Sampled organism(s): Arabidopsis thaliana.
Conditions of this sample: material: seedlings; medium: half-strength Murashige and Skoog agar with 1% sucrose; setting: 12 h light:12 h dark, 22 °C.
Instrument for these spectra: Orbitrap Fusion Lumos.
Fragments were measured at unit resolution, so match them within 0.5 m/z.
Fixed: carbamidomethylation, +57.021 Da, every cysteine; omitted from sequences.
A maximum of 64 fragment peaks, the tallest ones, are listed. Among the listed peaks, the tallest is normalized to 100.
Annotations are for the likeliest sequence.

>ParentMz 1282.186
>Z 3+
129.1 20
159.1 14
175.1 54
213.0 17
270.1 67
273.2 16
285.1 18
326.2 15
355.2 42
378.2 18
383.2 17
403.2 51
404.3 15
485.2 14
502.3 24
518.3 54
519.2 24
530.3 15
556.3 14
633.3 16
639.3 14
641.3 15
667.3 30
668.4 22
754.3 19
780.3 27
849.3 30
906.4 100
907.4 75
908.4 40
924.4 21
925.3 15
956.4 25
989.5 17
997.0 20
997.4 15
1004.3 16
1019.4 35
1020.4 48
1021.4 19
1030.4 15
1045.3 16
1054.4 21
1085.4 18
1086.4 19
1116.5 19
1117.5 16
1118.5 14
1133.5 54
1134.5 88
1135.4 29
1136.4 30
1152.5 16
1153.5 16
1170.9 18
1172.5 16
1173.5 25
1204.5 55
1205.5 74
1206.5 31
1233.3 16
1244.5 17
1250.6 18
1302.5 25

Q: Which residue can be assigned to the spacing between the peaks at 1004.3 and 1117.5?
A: The spacing comes out at 113.2. That corresponds to leucine or isoleucine (L/I), residue mass 113.1.

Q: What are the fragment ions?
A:
906.4: y8-H3PO4+
270.1: b3+
1204.5: y11-H3PO4+
518.3: y4+
175.1: y1+
1133.5: y10-H3PO4+
403.2: y3+
355.2: a4+
1019.4: y9-H3PO4+
849.3: y7-H3PO4+
667.3: b6+
780.3: y6+
1302.5: y11+
956.4: b9+
502.3: a5+
519.2: y4+ iso1
754.3: b7+
1085.4: b10+
378.2: b7++
383.2: b4+
633.3: y5+
1004.3: y8+
1117.5: y9+
1172.5: b11+
404.3: y3+ iso1
530.3: b5+
639.3: a6+
159.1: W immonium

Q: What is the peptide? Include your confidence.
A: GPDIFHSSDESKEQGDFDDYSWANIGS[+79.9663]FDDLDR (prob. 0.99)

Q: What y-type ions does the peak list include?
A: y1, y3, y4, y5, y6, y8, y9 and y11.

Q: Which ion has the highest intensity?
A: The signal at m/z 906.4 corresponds to y8-H3PO4+, namely the last 8 residues (GSFDDLDR), charge 1+ after loss of phosphoric acid.

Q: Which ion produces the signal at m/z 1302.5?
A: The identity of the m/z 1302.5 peak is y11+: the last 11 residues (ANIGSFDDLDR), charge 1+.

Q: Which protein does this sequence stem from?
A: Protein LNK2 (LNK2, F4JCX9), residues 159 to 191.